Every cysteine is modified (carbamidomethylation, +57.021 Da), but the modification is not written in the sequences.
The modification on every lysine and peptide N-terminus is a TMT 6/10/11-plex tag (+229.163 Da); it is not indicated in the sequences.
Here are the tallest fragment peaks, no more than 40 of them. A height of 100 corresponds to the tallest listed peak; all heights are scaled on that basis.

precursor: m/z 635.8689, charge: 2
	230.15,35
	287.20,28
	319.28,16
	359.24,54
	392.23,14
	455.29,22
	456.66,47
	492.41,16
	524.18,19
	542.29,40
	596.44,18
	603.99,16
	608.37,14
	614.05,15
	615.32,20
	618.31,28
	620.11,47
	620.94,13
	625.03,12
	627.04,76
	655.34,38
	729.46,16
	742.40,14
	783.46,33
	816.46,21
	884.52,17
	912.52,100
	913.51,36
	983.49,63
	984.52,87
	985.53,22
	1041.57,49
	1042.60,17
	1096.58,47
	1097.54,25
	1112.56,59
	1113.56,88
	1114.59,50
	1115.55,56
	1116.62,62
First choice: GPASLQEAIR
Estimated confidence: 0.99
Chemical formula: C52[13C]4H96N15[15N]O17 | Calculated monoisotopic mass: 1269.7244 Da | Mass error: -0.9 ppm | Intensity explained: 51% | Bond coverage: 8 of 9 | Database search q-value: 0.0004 | Protein: Mitochondrial potassium channel (Ccdc51, Q3URS9) | Position in protein: 237-246 | Protein's organism: Mus musculus | Precursor neutral mass: 1269.723 Da | Order taken from the database: P2-A3
Fragment ions: 287.20 -> b1, 359.24 -> y3, 455.29 -> b3, 524.18 -> b4-H2O, 542.29 -> b4, 627.04 -> precursor-H2O(2+), 655.34 -> b5, 729.46 -> y6, 783.46 -> b6, 816.46 -> y7, 884.52 -> a7, 912.52 -> b7, 913.51 -> b7 M+1, 983.49 -> b8, 984.52 -> y9, 985.53 -> y9 M+1, 1096.58 -> b9, 1097.54 -> b9 M+1

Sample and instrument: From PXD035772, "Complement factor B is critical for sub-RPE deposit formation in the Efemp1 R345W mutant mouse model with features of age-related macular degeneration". Sample origin: Mus musculus. Cleavage enzyme: trypsin. Setup: Orbitrap Fusion Lumos, CID. The fragment scans are low resolution (about ±0.5 m/z).